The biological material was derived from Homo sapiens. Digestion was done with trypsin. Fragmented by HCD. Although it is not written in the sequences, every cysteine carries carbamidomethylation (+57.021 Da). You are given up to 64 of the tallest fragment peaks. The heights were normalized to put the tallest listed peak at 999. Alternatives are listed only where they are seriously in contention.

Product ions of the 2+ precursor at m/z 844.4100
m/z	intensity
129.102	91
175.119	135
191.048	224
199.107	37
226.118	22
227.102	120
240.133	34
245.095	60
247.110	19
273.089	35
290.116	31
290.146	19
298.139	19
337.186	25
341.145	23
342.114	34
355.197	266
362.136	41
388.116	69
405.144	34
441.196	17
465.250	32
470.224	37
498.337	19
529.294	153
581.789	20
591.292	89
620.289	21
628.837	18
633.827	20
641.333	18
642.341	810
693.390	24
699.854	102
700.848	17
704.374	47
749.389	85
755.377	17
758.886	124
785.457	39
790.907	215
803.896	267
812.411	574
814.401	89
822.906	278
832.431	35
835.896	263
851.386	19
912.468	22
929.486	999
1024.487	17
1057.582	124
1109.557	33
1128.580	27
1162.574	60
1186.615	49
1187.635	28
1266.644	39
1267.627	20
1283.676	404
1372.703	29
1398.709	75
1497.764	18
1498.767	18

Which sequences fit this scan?
[+43.0058]-M[+15.9949]VDPEKPQLGMIDR
Conf.: 99%

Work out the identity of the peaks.
175.119: y1
191.048: b1
199.107: int(PE-CO)
226.118: b2-CH4SO
227.102: int(PE)
290.116: b2
290.146: y2
337.186: int(PEK-H2O)
341.145: b3-CH4SO
355.197: int(PEK)
405.144: b3
441.196: int(VDPE)
465.250: y8²⁺
470.224: int(DPEK)
529.294: y9²⁺
591.292: y5
633.827: y11-NH3²⁺
642.341: y11²⁺
693.390: int(PEKPQL)
704.374: y6
749.389: y13²⁺
812.411: precursor-CH4SO²⁺
832.431: y7
835.896: precursor-NH3²⁺
912.468: y8-NH3
929.486: y8
1057.582: y9
1186.615: y10
1266.644: y11-NH3
1283.676: y11
1398.709: y12
1497.764: y13
1498.767: y13+i

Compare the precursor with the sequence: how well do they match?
-0.9 ppm, based on a calculated m/z of 844.4107.

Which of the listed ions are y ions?
y1, y2, y5, y6, y7, y8, y9, y10, y11, y12 and y13.